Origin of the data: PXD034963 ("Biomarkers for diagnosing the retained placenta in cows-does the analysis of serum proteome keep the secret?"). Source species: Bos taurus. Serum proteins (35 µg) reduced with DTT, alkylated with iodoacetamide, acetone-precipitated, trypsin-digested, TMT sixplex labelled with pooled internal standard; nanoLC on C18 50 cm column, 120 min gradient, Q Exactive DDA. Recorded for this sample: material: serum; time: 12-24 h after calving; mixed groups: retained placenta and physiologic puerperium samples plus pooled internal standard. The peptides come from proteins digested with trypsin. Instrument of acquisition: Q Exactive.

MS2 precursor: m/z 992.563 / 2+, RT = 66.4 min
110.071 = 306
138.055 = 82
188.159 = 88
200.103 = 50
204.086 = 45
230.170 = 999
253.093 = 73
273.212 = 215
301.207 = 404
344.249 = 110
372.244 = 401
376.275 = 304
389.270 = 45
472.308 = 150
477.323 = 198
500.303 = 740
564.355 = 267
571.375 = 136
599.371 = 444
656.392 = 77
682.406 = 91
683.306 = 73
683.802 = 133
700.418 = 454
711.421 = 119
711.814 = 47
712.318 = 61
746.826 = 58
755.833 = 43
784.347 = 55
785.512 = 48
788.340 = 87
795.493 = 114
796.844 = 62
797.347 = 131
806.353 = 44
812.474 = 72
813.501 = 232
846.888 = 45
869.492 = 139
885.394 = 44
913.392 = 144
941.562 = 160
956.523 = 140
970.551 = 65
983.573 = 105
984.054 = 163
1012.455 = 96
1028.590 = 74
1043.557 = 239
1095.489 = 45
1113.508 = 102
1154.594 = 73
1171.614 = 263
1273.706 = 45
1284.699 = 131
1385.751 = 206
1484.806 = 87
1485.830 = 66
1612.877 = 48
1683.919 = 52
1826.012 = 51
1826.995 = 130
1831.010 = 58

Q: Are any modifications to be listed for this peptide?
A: Yes, as follows: a TMT 6/10/11-plex tag on the N-terminus and a TMT 6/10/11-plex tag on K15.

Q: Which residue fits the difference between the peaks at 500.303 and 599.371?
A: Observed difference: 99.068. Matching residue: valine (V). Residue mass: 99.068.

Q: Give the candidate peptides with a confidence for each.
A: [TMT6plex]-AAQVTIQSSGTFSTK[TMT6plex], 0.99

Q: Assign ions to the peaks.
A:
y1 376.28
y2 477.32
y3 564.36
y4 711.42
y5 812.47
y6 869.49
y7 956.52
y8 1043.56
y9 1171.61
y10 1284.70
y11 1385.75
y12 1484.81
y13 1612.88
y14 1683.92
b1 301.21
b2 372.24
b3 500.30
b4 599.37
b5 700.42
b6 813.50
b7 941.56
b8 1028.59
y9-NH3 1154.59
b5-H2O 682.41
b6-H2O 795.49
a1 273.21
a2 344.25
a3 472.31
a4 571.38
a6 785.51
precursor-NH3^2 984.05
internal AQ 200.10
intact tag 230.17

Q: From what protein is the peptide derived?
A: Alpha-2-macroglobulin (A2M, Q7SIH1), residues 1312 to 1326.

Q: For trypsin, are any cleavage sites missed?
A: None were missed.